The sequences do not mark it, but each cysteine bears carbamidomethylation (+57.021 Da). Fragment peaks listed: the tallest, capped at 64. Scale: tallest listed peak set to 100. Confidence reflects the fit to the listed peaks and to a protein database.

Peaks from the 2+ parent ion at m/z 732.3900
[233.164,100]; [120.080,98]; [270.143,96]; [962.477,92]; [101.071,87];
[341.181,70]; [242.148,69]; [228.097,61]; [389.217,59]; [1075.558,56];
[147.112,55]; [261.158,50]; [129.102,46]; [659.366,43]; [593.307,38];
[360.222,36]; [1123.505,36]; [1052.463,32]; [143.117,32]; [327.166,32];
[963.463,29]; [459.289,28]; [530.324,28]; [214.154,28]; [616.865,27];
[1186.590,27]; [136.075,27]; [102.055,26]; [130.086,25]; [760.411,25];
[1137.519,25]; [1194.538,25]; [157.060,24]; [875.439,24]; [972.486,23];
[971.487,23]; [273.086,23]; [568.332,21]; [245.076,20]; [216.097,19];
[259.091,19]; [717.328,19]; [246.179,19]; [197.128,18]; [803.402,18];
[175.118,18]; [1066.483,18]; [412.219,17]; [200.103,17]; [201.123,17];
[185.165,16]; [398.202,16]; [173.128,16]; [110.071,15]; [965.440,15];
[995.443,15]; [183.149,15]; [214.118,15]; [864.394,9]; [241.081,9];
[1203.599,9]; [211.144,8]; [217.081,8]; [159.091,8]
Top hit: FLQLSDTEAVNVK, probability 99%
Molecular formula: C65H106N16O22; Calculated monoisotopic mass: 1462.7668 Da; Intensity explained: 48%; Backbone bonds with an ion: 11 of 12; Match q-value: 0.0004; From protein: Probable 2-oxoadipate dehydrogenase complex component E1 homolog (odhA, Q54VG0); Residues: 689-701; Observed mass: 1462.765 Da; Order taken from the database: F1-L2
Matched peaks: 101.071 (imm(Q)), 102.055 (imm(E)), 120.080 (imm(F)), 129.102 (y1-H2O), 130.086 (y1-NH3), 147.112 (y1), 233.164 (a2), 246.179 (y2), 261.158 (b2), 360.222 (y3), 389.217 (b3), 459.289 (y4), 530.324 (y5), 593.307 (y11-H2O^2), 659.366 (y6), 760.411 (y7), 875.439 (y8), 962.477 (y9), 1075.558 (y10), 1186.590 (y11-NH3), 1203.599 (y11)

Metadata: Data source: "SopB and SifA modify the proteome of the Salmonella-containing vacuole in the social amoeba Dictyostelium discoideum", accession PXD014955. Species in the dataset: Dictyostelium discoideum and Salmonella enterica subsp. enterica serovar Typhimurium str. 14028S. Experimental condition: fraction: gel slice 3. Proteolytic enzyme: trypsin. How were the spectra acquired? On Q Exactive, using HCD.